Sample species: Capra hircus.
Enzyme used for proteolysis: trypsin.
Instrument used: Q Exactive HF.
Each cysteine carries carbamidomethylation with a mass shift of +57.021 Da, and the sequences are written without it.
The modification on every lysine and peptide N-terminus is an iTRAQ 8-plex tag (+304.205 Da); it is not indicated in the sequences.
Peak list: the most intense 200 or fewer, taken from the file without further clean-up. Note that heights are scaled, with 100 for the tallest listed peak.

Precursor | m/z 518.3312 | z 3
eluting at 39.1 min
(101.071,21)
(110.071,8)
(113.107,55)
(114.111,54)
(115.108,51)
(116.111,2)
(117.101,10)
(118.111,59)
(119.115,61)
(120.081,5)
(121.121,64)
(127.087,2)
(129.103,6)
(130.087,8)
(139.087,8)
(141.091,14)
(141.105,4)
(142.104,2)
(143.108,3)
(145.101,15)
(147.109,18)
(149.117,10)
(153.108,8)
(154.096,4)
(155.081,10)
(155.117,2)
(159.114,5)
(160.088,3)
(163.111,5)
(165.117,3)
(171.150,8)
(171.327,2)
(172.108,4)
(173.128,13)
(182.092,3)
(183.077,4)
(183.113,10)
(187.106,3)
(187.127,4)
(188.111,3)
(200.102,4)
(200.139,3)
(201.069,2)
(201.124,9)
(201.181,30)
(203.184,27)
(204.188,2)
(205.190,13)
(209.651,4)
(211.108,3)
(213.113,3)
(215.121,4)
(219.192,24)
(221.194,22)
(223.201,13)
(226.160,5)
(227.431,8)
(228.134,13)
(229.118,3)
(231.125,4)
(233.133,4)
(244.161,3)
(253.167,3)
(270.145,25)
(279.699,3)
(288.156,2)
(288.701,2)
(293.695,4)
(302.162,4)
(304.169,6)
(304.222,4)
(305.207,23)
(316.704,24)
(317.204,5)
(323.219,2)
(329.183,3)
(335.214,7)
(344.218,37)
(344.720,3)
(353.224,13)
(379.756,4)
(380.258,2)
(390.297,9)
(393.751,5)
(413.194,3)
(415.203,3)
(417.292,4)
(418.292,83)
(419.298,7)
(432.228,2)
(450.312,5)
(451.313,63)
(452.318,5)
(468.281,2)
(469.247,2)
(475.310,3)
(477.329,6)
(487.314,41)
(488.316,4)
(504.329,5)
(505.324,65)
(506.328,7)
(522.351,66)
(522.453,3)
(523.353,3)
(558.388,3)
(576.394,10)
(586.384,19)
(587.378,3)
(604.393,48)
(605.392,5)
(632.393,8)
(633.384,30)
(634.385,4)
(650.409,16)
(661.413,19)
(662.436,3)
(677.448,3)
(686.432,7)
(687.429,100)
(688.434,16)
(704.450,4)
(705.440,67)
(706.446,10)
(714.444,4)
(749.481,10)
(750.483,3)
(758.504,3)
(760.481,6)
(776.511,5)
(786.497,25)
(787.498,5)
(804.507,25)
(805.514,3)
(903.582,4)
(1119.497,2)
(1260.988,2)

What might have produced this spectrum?
LSVTVVQAK
ID confidence: 0.99
Other possibilities: -

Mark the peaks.
  451.313 y1+
  226.160 y1++
  522.351 y2+
  650.409 y3+
  749.481 y4+
  317.204 y6+++
  418.292 b1+
  505.324 b2+
  604.393 b3+
  705.440 b4+
  804.507 b5+
  903.582 b6+
  253.167 y2-NH3++
  633.384 y3-NH3+
  487.314 b2-H2O+
  586.384 b3-H2O+
  687.429 b4-H2O+
  786.497 b5-H2O+
  390.297 a1+
  477.329 a2+
  576.394 a3+
  677.448 a4+
  776.511 a5+
  172.108 internal QA-CO
  173.128 internal VT-CO
  183.113 internal VT-H2O
  187.106 internal SV
  200.102 internal QA
  200.139 internal VQ-CO
  201.124 internal VT
  228.134 internal VQ
  270.145 internal SVT-H2O
  288.156 internal SVT
  101.071 imm. Q
  113.107 reporter ion
  114.111 reporter ion
  115.108 reporter ion
  116.111 reporter ion
  117.101 reporter ion
  118.111 reporter ion
  119.115 reporter ion
  121.121 reporter ion
  419.298 b1+ 13C
  452.318 y1+ 13C
  488.316 b2-H2O+ 13C
  506.328 b2+ 13C
  523.353 y2+ 13C
  605.392 b3+ 13C
  634.385 y3-NH3+ 13C
  688.434 b4-H2O+ 13C
  706.446 b4+ 13C
  750.483 y4+ 13C
  787.498 b5-H2O+ 13C
  805.514 b5+ 13C